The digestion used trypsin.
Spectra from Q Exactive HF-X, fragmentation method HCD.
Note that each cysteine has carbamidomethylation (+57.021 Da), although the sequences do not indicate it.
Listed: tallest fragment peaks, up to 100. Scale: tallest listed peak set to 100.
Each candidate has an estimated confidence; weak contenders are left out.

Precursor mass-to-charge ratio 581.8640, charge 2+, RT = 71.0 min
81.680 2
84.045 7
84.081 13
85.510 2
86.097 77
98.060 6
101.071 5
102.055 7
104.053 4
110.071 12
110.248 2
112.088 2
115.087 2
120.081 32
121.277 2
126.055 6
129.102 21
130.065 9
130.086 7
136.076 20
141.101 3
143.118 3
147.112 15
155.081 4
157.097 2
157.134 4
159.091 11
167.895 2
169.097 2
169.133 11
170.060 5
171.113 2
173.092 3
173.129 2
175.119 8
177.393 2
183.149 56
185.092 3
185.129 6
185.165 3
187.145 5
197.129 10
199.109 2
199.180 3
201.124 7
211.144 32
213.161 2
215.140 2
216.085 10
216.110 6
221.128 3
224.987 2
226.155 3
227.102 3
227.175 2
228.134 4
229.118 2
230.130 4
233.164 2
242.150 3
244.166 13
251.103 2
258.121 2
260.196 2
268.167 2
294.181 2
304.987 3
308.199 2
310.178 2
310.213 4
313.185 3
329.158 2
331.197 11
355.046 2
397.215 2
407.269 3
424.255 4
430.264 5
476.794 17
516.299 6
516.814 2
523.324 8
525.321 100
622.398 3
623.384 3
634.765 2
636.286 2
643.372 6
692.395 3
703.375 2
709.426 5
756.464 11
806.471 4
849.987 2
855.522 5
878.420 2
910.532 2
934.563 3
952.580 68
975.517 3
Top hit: LPPVLNVVSPK
Probability: 0.99
Molecular formula: C55H95N13O14 | Theoretical neutral mass: 1161.7121 Da | Precursor mass error: +1.1 ppm | Explained intensity: 64% | Residues the ladder does not order: N6-V7
Marked peaks: 147.112 y1+, 244.166 y2+, 331.197 y3+, 430.264 y4+, 643.372 y6+, 756.464 y7+, 855.522 y8+, 952.580 y9+, 476.794 y9++, 525.321 y10++, 211.144 b2+, 308.199 b3+, 407.269 b4+, 129.102 y1-H2O+, 130.086 y1-NH3+, 226.155 y2-H2O+, 313.185 y3-H2O+, 934.563 y9-H2O+, 516.814 y10-NH3++, 183.149 a2+, 157.097 internal SP-CO, 169.133 internal PV-CO, 185.092 internal SP, 185.165 internal VL-CO, 197.129 internal PV, 213.161 internal VL, 228.134 internal LN, 294.181 internal PPV, 310.213 internal PVL, 424.255 internal PVLN, 523.324 internal PVLNV, 84.081 Imm-K-NH3, 86.097 Imm-L/I